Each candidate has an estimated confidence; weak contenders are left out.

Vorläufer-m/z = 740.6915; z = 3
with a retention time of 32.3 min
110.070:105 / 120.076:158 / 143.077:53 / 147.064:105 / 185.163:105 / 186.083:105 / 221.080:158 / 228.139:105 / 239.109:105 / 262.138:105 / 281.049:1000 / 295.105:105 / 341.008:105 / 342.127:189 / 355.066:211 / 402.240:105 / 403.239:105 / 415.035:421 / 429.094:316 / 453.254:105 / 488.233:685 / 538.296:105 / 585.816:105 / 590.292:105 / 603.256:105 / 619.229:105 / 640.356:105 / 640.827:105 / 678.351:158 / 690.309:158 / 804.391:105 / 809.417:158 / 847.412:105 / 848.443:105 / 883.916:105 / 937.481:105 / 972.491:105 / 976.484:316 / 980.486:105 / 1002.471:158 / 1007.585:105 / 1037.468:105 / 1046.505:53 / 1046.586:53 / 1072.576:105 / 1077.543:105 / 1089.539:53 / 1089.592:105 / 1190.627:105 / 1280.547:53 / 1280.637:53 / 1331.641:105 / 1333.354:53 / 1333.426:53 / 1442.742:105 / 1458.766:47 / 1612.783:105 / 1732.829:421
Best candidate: VREFLMAEIEHYVDPEDK
Estimated confidence: 0.90
PTMs: none | Cleavages seen: 8 of 17 | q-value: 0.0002 | Observed mass: 2219.053 Da
Assignments: 110.070 is imm(H), 262.138 is y2, 342.127 is int. DPE, 488.233 is y4, 603.256 is y5, 678.351 is b11++, 809.417 is b13++, 976.484 is b8, 1002.471 is y8, 1037.468 is b17++, 1089.592 is b9, 1732.829 is b14

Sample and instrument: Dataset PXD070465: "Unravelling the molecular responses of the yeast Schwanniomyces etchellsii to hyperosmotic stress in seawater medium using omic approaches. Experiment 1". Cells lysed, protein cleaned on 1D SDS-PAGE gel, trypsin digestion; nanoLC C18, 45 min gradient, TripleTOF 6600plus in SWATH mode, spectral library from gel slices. Experimental condition: organism: Schwanniomyces etchellsii; strain: CECT 11406; material: yeast cells. Digestion protease: trypsin. The spectra were recorded on TripleTOF 6600+.